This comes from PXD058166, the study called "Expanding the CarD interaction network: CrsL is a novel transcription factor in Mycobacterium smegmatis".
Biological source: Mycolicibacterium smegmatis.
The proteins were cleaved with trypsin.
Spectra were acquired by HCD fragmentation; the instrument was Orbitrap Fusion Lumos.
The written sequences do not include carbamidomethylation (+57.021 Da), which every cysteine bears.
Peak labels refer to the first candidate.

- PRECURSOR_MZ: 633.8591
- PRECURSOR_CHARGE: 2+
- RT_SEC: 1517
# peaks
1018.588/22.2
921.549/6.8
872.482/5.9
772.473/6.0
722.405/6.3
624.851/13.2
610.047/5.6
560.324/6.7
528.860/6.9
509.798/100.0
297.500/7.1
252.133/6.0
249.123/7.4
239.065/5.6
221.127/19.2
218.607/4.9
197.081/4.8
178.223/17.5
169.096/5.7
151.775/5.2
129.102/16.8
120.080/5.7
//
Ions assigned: y6 722.405; y9 +PAK 1018.588; y9++ 509.798; y10++ +T 560.324; b2 +FT 249.123; y1-H2O 129.102; a2 221.127; p-H2O++ 624.851; int. PA 169.096; F immonium 120.080
Proposed sequence: FTPAKYEIVAK (very likely, 90%)
Modifications: none
Precursor error: +1.3 ppm
Explained intensity: 71%
Bonds covered: 3 of 10
Protein's organism: Mycolicibacterium smegmatis
Observed mass: 1265.704 Da
Order not shown by the fragments: P3-K5, Y6-K11